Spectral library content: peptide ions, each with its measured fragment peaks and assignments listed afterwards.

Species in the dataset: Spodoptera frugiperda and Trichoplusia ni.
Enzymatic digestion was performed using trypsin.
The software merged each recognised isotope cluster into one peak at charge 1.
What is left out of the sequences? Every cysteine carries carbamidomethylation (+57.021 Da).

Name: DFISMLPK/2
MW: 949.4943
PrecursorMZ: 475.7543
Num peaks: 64
110.072 6
120.081 40 immonium F
129.102 43 y1-H2O
130.050 3
130.065 5
130.086 7 y1-NH3
133.086 4
136.076 7
146.060 5
147.113 17 y1
172.075 3
174.055 5
175.087 15
175.119 6
190.086 5
191.084 5 internal SM-CO
195.113 5
197.128 5
199.108 5
199.180 8
201.123 7 internal IS
209.092 6
215.138 5
217.097 8
219.080 8 internal SM
226.155 14 y2-H2O
227.103 19
227.176 4
233.165 6
235.108 100 a2
240.134 3
242.187 7
243.134 13
244.166 86 y2
245.092 3 b2-H2O
257.129 9
263.103 21 b2
286.138 8
314.153 16 internal ISM-H2O
332.163 7 internal ISM
338.135 13
340.144 3
340.186 18
353.219 5
357.250 8 y3
371.229 9
399.224 4
423.223 5
451.221 4
453.270 5
469.229 3
482.261 4
484.312 4
488.290 3 y4
500.266 3
575.322 21 y5
579.315 4
582.314 3
597.324 8
625.319 8
688.405 15 y6
692.395 4
710.408 9
850.381 3
How sure: almost certain, 99%

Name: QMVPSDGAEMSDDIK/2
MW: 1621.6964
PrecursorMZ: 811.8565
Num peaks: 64
110.072 13
120.081 4
129.066 5 internal GA
129.102 19 y1-H2O
130.086 12 y1-NH3
136.076 7
147.113 26 y1
157.097 10 internal PS-CO
167.082 28 internal PS-H2O
175.119 6
184.108 43
185.092 9 internal PS
200.139 4
201.123 4 internal DI-CO
214.101 18
215.085 7
216.098 8
228.134 4
229.118 6 internal DI
232.111 50 a2
242.096 48 b2-H2O
243.079 13 b2-NH3
244.095 5 internal DGA
260.106 88 b2
260.197 26 y2
282.108 7 internal PSD-H2O
296.145 10
300.119 17 internal PSD
314.150 4
318.093 5 internal SDD
341.164 25 b3-H2O
342.145 15 b3-NH3
343.160 10
357.138 5 internal PSDG
359.175 58 b3
373.135 4 internal DGAE
375.224 8 y3
400.183 5
428.176 10 internal PSDGA
449.133 6 internal MSDD
490.251 5 y4
539.211 4
557.221 15 internal PSDGAE
577.282 17 y5
612.263 5
640.277 5 b6-H2O
688.258 8
708.326 21 y6
746.360 8
747.363 62
837.366 11 y7
890.316 10
965.424 28 y9
987.335 6
1005.346 35
1036.457 6
1080.452 16 y10
1118.430 5
1149.500 6
1167.483 25 y11
1246.522 9 y12-H2O
1264.536 100 y12
1345.508 6 b13-H2O
1363.605 5 y13
How sure: almost certain, 99%

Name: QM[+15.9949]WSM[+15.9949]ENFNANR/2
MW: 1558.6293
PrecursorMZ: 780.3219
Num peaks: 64
110.072 99
120.081 14 immonium F
129.102 9
130.065 22
136.076 11
147.113 7
155.093 45
158.092 9 y1-NH3
159.092 89 immonium W
166.098 21
167.081 24
175.119 65 y1
184.108 23
194.092 35
195.076 55
212.103 12 b2-CH4SO
221.103 8
246.124 7
248.114 11
249.098 37
258.090 21 b2-H2O
259.074 34 b2-NH3
266.125 60
272.135 8 y2-NH3
276.101 31 b2
289.161 18 y2
302.123 10
319.151 20
337.160 10
360.198 21 y3
375.199 100
445.152 9 b3-NH3
457.214 10 y4-NH3
474.242 31 y4
490.225 24
514.176 9
621.310 29 y5
632.300 11
681.364 25
718.325 8 y6-NH3
735.353 44 y6
745.390 13
847.373 10 y7-NH3
864.395 51 y7
874.423 10
930.404 7
945.463 18
947.432 39 y8-CH4SO
1011.429 15 y8
1016.444 22
1034.463 71 y9-CH4SO
1074.498 17
1098.462 24 y9
1203.527 13
1220.548 94 y10-CH4SO
1284.544 18 y10
1292.612 62
1395.604 12
1403.642 10
1413.626 52
1420.667 10
1460.600 9
1477.625 57
1522.690 10
How sure: almost certain, 99%